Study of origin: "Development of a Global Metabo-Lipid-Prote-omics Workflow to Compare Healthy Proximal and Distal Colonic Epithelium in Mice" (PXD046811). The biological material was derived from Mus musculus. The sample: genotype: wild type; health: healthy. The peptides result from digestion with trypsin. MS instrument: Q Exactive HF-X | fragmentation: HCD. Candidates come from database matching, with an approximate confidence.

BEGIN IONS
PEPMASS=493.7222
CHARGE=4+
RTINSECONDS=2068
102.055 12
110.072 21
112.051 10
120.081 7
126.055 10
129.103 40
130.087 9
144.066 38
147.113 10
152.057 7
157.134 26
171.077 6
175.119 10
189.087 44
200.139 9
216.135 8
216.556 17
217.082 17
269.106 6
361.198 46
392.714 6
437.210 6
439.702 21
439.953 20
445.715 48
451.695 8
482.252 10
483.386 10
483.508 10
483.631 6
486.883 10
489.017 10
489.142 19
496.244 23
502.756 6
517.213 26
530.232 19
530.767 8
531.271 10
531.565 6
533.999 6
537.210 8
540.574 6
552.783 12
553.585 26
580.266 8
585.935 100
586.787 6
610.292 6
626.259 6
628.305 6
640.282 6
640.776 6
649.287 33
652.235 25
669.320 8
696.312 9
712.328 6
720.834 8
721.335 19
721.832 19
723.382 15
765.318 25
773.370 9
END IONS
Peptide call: DTPPRKEDMHLDDC[Carbamidomethyl]SR, probability 99%
Mods: carbamidomethylation on C14; Calculated monoisotopic mass: 1970.8575 Da; Explained intensity: 38%; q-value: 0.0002; Protein: Sarcoplasmic/endoplasmic reticulum calcium ATPase 3 (Atp2a3, Q64518); Species: Mus musculus; Order not fixed by the main ion series: D1-T2, P4-D8, D13-S15
Identified fragments: {"102.055": "Imm-E", "110.072": "Imm-H", "175.119": "y1", "189.087": "a2", "217.082": "b2", "269.106": "y4²⁺", "439.702": "y14⁴⁺", "439.953": "y14⁴⁺ M+1", "451.695": "y7²⁺", "517.213": "y8²⁺", "537.210": "y4", "553.585": "y13³⁺", "585.935": "y14³⁺", "652.235": "y5", "723.382": "internal-PPRKED", "765.318": "y6"}